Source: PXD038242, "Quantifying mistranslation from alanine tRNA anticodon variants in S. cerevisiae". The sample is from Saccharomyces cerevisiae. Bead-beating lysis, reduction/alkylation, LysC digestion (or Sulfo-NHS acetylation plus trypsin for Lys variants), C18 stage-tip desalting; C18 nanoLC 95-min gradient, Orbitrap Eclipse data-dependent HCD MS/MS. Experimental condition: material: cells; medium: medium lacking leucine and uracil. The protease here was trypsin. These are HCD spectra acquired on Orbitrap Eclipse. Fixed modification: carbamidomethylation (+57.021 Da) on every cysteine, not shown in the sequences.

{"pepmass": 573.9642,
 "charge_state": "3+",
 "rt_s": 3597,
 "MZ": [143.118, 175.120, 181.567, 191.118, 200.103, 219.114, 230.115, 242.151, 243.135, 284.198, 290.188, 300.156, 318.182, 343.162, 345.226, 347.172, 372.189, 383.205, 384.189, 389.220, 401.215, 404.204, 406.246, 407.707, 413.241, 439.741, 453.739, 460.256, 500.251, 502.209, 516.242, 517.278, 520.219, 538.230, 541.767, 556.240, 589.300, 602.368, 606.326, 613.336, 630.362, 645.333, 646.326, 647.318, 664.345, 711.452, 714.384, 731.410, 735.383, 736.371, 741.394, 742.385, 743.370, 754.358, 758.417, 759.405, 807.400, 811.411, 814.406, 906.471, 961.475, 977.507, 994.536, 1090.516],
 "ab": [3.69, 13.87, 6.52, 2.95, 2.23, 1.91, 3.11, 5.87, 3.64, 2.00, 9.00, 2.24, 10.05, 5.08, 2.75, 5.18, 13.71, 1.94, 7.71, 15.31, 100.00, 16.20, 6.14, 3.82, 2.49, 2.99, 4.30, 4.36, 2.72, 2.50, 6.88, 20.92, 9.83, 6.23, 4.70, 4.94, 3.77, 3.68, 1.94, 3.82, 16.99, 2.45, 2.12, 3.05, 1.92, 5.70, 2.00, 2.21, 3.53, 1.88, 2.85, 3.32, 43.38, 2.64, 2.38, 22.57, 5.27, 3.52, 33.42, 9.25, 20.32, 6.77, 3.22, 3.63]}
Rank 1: K[+42.0106]FAQLEFAK[+42.0106]GDPER
Posterior probability: 70%
Close rivals: [+42.0106]-KFAQLEFAK[+42.0106]GDPER - 10%
Measured neutral mass: 1718.871 Da
Identified fragments for the first candidate: 175.120 (y1) | 401.215 (y3) | 516.242 (y4) | 743.370 (y6) | 372.189 (y6^2) | 814.406 (y7) | 407.707 (y7^2) | 961.475 (y8) | 1090.516 (y9) | 318.182 (b2) | 389.220 (b3) | 517.278 (b4) | 630.362 (b5) | 759.405 (b6) | 906.471 (b7) | 453.739 (b7^2) | 977.507 (b8) | 383.205 (y3-H2O) | 384.189 (y3-NH3) | 556.240 (y5-NH3) | 500.251 (b4-NH3) | 613.336 (b5-NH3) | 741.394 (b6-H2O) | 742.385 (b6-NH3) | 143.118 (a1) | 290.188 (a2) | 602.368 (a5) | 731.410 (a6) | 191.118 (internal-FA-CO) | 200.103 (internal-AQ) | 219.114 (internal-FA) | 242.151 (internal-QL) | 243.135 (internal-LE) | 343.162 (internal-K[+42.0106]GD) | 347.172 (internal-FAQ) | 460.256 (internal-FAQL)